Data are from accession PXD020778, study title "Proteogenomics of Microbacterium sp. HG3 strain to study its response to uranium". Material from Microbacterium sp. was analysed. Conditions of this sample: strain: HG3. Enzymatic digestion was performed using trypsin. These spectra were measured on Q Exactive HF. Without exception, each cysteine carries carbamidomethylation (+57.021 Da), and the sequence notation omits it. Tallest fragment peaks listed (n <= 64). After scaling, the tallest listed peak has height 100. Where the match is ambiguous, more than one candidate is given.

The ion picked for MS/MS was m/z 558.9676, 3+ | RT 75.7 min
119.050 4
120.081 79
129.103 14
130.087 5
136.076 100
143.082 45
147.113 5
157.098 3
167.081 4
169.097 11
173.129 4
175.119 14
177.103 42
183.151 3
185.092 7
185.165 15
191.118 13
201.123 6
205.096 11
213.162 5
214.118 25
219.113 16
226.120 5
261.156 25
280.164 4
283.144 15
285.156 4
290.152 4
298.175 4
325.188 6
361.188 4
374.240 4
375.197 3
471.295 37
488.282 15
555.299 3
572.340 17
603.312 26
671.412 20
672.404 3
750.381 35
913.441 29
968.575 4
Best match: AAAFAGMSPSIVTPLNK
How sure: very high
Modified residues: none; Chemical formula: C75H123N19O22S; Monoisotopic mass: 1673.8811 Da; Error: -0.1 ppm; Intensity explained: 43%; Cleavages seen: 10 of 16; Observed mass: 1673.881 Da; Order not fixed by the main ion series: A5-S8, P9-I11
What each peak is:
120.081: F immonium
129.103: y1-H2O
130.087: y1-NH3
143.082: b2
147.113: y1
214.118: b3
261.156: y2
280.164: PSI-H2O internal
290.152: AAF internal
298.175: PSI internal
325.188: PLN internal
361.188: b4
374.240: y3
471.295: y4
572.340: y5
671.412: y6
968.575: y9
Apparently also in the isolation window: GFYFDLAER (2+), giving y1 175.119, b2 205.096, y3 375.197, y4 488.282, y5 603.312, y6 750.381, y7 913.441